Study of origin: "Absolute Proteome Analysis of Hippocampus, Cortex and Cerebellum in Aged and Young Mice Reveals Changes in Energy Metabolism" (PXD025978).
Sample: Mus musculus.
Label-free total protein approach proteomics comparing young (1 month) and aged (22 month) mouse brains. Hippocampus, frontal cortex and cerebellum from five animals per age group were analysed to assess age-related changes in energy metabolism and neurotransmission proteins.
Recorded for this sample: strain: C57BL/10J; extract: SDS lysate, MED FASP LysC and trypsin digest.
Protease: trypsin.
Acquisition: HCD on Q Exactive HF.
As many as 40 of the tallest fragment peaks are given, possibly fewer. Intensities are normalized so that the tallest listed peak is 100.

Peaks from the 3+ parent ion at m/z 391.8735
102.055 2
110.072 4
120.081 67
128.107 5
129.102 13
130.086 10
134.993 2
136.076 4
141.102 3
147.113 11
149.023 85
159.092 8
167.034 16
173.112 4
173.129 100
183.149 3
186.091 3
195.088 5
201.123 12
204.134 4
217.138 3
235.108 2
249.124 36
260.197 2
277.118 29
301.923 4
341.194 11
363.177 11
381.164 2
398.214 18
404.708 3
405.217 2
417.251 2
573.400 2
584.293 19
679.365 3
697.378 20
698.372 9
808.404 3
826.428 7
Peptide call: SIFELWGHGK [firm]
Modifications: none
Chemical formula: C56H80N14O14
Calculated mass: 1172.5978 Da
Precursor error: +0.7 ppm
Explained intensity: 69%
Backbone bonds with an ion: 8 of 9
Source protein: tRNA (guanine(10)-N(2))-methyltransferase TRMT11 (Trmt11, Q9CWH5)
Identified fragments:
  147.113 y1+
  204.134 y2+
  341.194 y3+
  398.214 y4+
  584.293 y5+
  697.378 y6+
  826.428 y7+
  201.123 b2+
  129.102 y1-H2O+
  130.086 y1-NH3+
  808.404 y7-H2O+
  404.708 y7-H2O++
  173.129 a2+
  195.088 int GH
  249.124 int FE-CO
  277.118 int FE
  102.055 Imm-E
  110.072 Imm-H
  120.081 Imm-F
  159.092 Imm-W